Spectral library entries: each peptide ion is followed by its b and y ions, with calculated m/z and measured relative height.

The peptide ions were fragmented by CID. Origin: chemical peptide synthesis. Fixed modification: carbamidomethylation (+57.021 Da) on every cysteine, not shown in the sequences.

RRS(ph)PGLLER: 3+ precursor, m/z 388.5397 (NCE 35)
157.1084:7[b2++] 175.1190:10[y1] 240.6076:46[b3++] 265.6685:1[y4++] 304.1616:7[y2]
317.6447:11[b5++] 342.7056:100[y6++] 374.1867:8[b6++] 417.2456:17[y3] 430.7288:2[b7++]
480.2079:5[b3] 495.2500:13[b8++] 504.2553:4[y8++] 530.3297:10[y4] 587.3511:10[y5]
684.4039:36[y6]

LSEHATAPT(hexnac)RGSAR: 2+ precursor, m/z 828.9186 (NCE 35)
246.1561:2[y2] 390.2096:8[y4] 467.2249:2[b4] 538.2620:15[b5] 546.3107:1[y5]
560.2913:5[y9++] 595.8098:9[y10++] 634.3175:2[b10++] 639.3097:6[b6] 662.8282:2[b11++]
664.3393:100[y11++] 710.3468:30[b7] 728.8606:38[y12++] 772.3766:8[y13++] 807.3995:13[b8]
1119.5753:1[y9] 1190.6124:4[y10] 1267.6277:4[b10] 1411.6812:3[b12] 1482.7183:9[b13]

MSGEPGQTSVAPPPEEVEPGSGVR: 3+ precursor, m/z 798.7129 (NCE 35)
405.1439:3[b4] 572.3151:14[y6] 626.8120:5[y12++] 675.3384:100[y13++] 701.3577:7[y7]
710.8570:9[y14++] 929.4687:2[y9] 974.4247:1[b10] 995.4974:5[y20++] 1045.4619:7[b11]
1155.5641:4[y11] 1252.6168:2[y12] 1349.6696:1[y13]

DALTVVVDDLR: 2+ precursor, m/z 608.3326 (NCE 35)
187.0713:2[b2] 288.2030:3[y2] 300.1554:7[b3] 358.7005:2[y6++] 401.2031:10[b4]
403.2299:6[y3] 408.2347:1[y7++] 458.7585:9[y8++] 500.2715:18[b5] 515.3006:12[y9++]
518.2569:15[y4] 550.8192:4[y10++] 599.3399:100[b6] 617.3253:17[y5] 698.4083:11[b7]
716.3937:49[y6] 813.4352:5[b8] 815.4622:19[y7] 916.5098:24[y8] 928.4622:4[b9]
1029.5939:2[y9] 1041.5463:3[b10]

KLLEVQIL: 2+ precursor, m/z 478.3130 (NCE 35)
242.1863:4[b2] 245.1860:32[y2] 355.2704:23[b3] 356.2236:24[b6++] 373.2445:39[y3]
412.7657:68[b7++] 472.3130:8[y4] 484.3130:8[b4] 583.3813:54[b5] 601.3555:9[y5]
711.4399:77[b6] 714.4396:5[y6] 824.5240:100[b7]

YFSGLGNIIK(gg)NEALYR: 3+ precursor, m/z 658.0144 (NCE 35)
226.1368:2[y3++] 261.6554:4[y4++] 311.1390:18[b2] 326.1767:3[y5++] 338.1823:11[y2]
383.1981:5[y6++] 398.1711:9[b3] 451.2664:13[y3] 455.1925:6[b4] 504.2671:25[y7++]
522.3035:27[y4] 560.8091:15[y8++] 568.2766:14[b5] 604.3271:21[b10++] 617.3511:10[y9++]
625.2980:11[b6] 651.3461:6[y5] 674.3726:5[y10++] 702.8834:23[y11++] 725.8699:7[b12++]
739.3409:7[b7] 759.4254:11[y12++] 761.3884:8[b13++] 765.3890:20[y6] 787.9361:24[y13++]
817.9305:7[b14++] 831.4521:100[y14++] 852.4250:7[b8] 899.4622:3[b15++] 904.9863:9[y15++]
965.5091:6[b9] 1007.5269:4[y7] 1120.6110:2[y8]

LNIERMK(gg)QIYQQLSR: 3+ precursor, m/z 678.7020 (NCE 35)
228.1343:18[b2] 262.1510:9[y2] 316.1797:2[y5++] 341.2183:6[b3] 375.2350:12[y3]
379.2049:1[b6++] 397.7114:6[y6++] 454.2534:4[y7++] 470.2609:7[b4] 500.2738:20[b7++]
503.2936:37[y4] 518.2827:7[y8++] 564.3032:27[b8++] 620.8452:79[b9++] 626.3621:18[b5]
631.3522:58[y5] 639.3517:14[y9++] 702.3768:20[b10++] 704.8719:6[y10++] 757.4025:27[b6]
766.4061:13[b11++] 782.9225:15[y11++] 794.4155:100[y6] 830.4354:8[b12++] 847.4438:41[y12++]
886.9774:22[b13++] 903.9858:67[y13++] 907.4996:37[y7] 930.4935:8[b14++] 961.0073:21[y14++]
999.5404:13[b7] 1035.5582:24[y8] 1127.5990:5[b8] 1240.6831:3[b9]